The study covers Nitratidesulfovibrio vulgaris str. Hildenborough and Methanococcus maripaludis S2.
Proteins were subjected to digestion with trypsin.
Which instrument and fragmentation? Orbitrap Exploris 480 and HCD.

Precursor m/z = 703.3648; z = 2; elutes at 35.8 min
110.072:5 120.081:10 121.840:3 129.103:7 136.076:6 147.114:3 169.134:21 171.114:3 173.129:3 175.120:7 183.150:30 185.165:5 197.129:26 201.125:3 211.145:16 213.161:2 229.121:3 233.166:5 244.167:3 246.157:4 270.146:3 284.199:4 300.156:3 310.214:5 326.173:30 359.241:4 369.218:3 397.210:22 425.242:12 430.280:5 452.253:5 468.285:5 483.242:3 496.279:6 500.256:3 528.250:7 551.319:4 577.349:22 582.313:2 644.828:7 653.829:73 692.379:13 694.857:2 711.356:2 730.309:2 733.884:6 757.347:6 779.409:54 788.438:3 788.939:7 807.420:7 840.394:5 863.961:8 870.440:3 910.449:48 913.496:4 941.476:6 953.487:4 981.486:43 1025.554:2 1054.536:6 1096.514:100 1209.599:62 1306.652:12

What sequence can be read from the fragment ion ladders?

The precursor appears at m/z 703.3648 with charge 2+; its neutral mass is 1404.715 Da.

y-ion ladder, read starting at the C-terminus, from H2O plus a proton (19.018):
y1 175.120: +156.102 = R
y2 246.157: +71.037 = A
y3 359.241: +113.084 = L/I
y4 430.280: +71.039 = A
y5 577.349: +147.069 = F
y6 692.379: +115.030 = D
y7 779.409: +87.030 = S
y8 910.449: +131.040 = M
y9 981.486: +71.037 = A
y10 1096.514: +115.028 = D
y11 1209.599: +113.085 = L/I
y12 1306.652: +97.053 = P
Subtract the last y ion from the whole peptide (MH+): 99.07 = V

The b series is read from the N-terminus and starts from a proton (1.007):
b2 197.129: +196.122 = tentatively P + V, order unknown
b3 310.214: +113.085 = L/I
b4 425.242: +115.028 = D
b5 496.279: +71.037 = A

The match is VPLDAMSDFALAR (calculated mass 1404.707 Da). Note that the steps do not separate L from I.

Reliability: 0.99
Fragment ions: imm(F) at 120.081, a2 at 169.134, y1 at 175.120, internal PL-CO at 183.150, b2 at 197.129, internal LD-CO at 201.125, internal PL at 211.145, internal LD at 229.121, y2 at 246.157, internal LDA at 300.156, b3 at 310.214, internal PLD at 326.173, y3 at 359.241, internal PLDA at 397.210, b4 at 425.242, y4 at 430.280, a5 at 468.285, b5 at 496.279, internal PLDAM at 528.250, y5 at 577.349, y12-H2O++ at 644.828, y12++ at 653.829, y6 at 692.379, p-NH3++ at 694.857, y7 at 779.409, y8 at 910.449, y9 at 981.486, y10 at 1096.514, y11 at 1209.599, y12 at 1306.652